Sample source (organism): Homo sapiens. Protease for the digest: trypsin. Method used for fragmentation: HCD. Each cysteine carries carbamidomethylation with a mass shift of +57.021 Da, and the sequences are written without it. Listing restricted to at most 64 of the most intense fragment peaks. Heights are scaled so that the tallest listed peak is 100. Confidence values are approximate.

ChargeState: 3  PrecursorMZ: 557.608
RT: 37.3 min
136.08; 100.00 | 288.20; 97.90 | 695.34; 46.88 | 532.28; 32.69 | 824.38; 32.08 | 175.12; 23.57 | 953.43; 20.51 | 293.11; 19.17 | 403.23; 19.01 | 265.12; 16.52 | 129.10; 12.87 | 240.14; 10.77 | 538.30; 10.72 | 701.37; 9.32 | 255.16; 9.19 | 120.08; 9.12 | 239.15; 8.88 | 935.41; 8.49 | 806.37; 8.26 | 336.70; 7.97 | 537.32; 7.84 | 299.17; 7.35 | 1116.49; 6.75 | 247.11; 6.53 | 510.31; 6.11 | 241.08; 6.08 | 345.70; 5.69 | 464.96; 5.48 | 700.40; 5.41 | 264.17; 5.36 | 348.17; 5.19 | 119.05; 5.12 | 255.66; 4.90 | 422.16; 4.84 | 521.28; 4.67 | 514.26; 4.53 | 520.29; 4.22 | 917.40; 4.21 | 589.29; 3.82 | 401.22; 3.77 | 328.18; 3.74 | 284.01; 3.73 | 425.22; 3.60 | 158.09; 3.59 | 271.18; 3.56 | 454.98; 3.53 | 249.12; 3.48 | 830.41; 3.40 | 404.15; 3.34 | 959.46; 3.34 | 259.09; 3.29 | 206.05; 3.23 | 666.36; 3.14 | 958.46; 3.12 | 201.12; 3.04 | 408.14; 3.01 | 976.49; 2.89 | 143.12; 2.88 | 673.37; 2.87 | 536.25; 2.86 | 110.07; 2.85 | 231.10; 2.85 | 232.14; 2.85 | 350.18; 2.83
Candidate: QKQGIYEEYEDIR
Chance of being right: 0.99
Alternative assignments: nothing close
Formula: C73H111N19O26
Cleavages seen: 8 of 12
From protein: Tyrosine-protein phosphatase non-receptor type 9 (PTPN9, P43378)
Species: Homo sapiens
Precursor neutral mass: 1669.802 Da
Order not fixed by the main ion series: Q1-I5
Peaks accounted for: 136.08 [imm(Y)] | 288.20 [y2] | 695.34 [y5] | 532.28 [y4] | 824.38 [y6] | 175.12 [y1] | 953.43 [y7] | 293.11 [internal YE] | 403.23 [y3] | 265.12 [internal YE-CO] | 240.14 [b2-NH3] | 538.30 [b5-NH3] | 239.15 [b2-H2O] | 935.41 [y7-H2O] | 806.37 [y6-H2O] | 537.32 [b5-H2O] | 299.17 [internal QGI] | 1116.49 [y8] | 241.08 [internal EE-H2O] | 348.17 [y5++] | 422.16 [internal YEE] | 514.26 [y4-H2O] | 425.22 [b4-NH3] | 158.09 [y1-NH3] | 271.18 [y2-NH3] | 830.41 [b7-NH3] | 404.15 [internal YEE-H2O] | 959.46 [b8-H2O 13C] | 259.09 [internal EE] | 958.46 [b8-H2O] | 408.14 [internal YED] | 976.49 [b8] | 231.10 [internal EE-CO]